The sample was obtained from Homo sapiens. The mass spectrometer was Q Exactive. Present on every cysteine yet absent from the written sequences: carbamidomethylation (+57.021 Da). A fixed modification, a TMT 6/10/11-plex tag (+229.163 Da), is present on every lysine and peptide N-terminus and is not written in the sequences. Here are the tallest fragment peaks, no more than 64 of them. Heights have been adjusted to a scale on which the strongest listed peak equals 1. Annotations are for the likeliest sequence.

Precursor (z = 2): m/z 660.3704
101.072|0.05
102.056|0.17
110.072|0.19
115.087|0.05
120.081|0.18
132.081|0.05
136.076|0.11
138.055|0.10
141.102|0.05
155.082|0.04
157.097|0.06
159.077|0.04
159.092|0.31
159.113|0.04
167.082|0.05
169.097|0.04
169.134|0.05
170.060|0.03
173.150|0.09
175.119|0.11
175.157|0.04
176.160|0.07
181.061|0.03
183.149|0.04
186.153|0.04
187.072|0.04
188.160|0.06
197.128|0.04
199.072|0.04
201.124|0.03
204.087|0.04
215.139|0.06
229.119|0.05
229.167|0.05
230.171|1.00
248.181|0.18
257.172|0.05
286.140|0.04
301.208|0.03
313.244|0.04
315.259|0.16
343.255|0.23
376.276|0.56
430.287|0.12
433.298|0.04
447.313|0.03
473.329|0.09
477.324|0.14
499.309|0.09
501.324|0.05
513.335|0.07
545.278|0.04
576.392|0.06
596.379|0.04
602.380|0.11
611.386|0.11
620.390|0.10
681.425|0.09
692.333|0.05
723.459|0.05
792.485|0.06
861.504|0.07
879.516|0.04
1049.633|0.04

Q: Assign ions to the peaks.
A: y1 +K 376.276 | y2 +T 477.324 | y3 +V 576.392 | y4 +F 723.459 | b1 +L 343.255 | b2 +S 430.287 | y5-H3PO4 792.485 | y6-H3PO4 879.516 | b3-H3PO4 499.309 | a1 315.259 | parent-H3PO4++ 611.386 | F immonium 120.081 | cleaved tag 230.171

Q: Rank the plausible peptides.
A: LSS(+79.97)FVTK
ID confidence: firm
Alternative assignments: nothing close

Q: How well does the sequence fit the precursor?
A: The m/z calculates to 660.3725, so the error is -3.1 ppm.